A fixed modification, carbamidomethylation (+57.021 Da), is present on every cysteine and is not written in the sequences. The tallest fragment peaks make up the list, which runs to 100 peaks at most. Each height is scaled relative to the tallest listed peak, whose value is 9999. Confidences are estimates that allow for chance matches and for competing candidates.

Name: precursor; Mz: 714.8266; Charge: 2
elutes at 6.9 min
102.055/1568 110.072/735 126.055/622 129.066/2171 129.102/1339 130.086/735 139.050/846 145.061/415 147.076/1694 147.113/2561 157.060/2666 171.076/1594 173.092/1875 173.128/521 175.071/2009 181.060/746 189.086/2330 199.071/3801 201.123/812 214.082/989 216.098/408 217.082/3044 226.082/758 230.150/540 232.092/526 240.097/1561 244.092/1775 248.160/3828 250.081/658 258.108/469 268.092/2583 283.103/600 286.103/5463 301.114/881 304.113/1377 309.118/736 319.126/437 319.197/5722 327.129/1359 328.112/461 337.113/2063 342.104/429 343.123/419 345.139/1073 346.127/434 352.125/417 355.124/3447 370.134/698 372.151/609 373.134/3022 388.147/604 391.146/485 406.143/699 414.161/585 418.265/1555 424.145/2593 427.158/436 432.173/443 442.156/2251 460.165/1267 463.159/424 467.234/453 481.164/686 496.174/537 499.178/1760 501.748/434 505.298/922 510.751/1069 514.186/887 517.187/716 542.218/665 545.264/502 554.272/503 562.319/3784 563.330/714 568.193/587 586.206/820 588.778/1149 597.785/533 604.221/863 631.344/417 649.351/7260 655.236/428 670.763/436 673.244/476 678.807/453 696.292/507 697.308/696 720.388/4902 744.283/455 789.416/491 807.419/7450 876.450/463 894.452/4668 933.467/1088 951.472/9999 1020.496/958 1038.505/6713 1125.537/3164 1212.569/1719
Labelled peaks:
| m/z | ion |
|---|---|
| 147.11 | y1 |
| 248.16 | y2 |
| 319.20 | y3 |
| 418.27 | y4 |
| 505.30 | y5 |
| 562.32 | y6 |
| 649.35 | y7 |
| 720.39 | y8 |
| 807.42 | y9 |
| 894.45 | y10 |
| 951.47 | y11 |
| 1038.51 | y12 |
| 1125.54 | y13 |
| 1212.57 | y14 |
| 217.08 | b2 |
| 304.11 | b3 |
| 391.15 | b4 |
| 129.10 | y1-18 |
| 130.09 | y1-17 |
| 230.15 | y2-18 |
| 631.34 | y7-18 |
| 789.42 | y9-18 |
| 933.47 | y11-18 |
| 467.23 | y11-18^2+ |
| 1020.50 | y12-18 |
| 510.75 | y12-18^2+ |
| 554.27 | y13-18^2+ |
| 597.79 | y14-18^2+ |
| 199.07 | b2-18 |
| 286.10 | b3-18 |
| 373.13 | b4-18 |
| 460.17 | b5-18 |
| 517.19 | b6-18 |
| 604.22 | b7-18 |
| 102.06 | a1 |
| 189.09 | a2 |
| 145.06 | SG internal |
| 147.08 | SS-28 internal |
| 157.06 | SS-18 internal |
| 173.09 | AT internal |
| 175.07 | SS internal |
| 214.08 | SSG-18 internal |
| 216.10 | ASG internal |
| 232.09 | SSG internal |
| 319.13 | SSSG internal |
Hits:
1. ESSSSGSSASGSVATK [almost certain]
Elemental formula: C54H93N17O28
Monoisotopic mass: 1427.6376 Da
Precursor mass error: +0.7 ppm
Share of listed intensity explained: 68%
Backbone bonds with an ion: 14 of 15
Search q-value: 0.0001
Order not shown by the fragments: E1-S2

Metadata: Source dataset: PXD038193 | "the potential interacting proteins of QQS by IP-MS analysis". The analysed material came from Arabidopsis thaliana. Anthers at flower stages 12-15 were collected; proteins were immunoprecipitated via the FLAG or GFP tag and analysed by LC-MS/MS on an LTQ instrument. Sample details: material: anthers; time: flower stage 12-15; genotype: wild type; extract: anti-FLAG immunoprecipitation. Cleavage enzyme: trypsin. The spectra come from LTQ, and fragmentation was by HCD.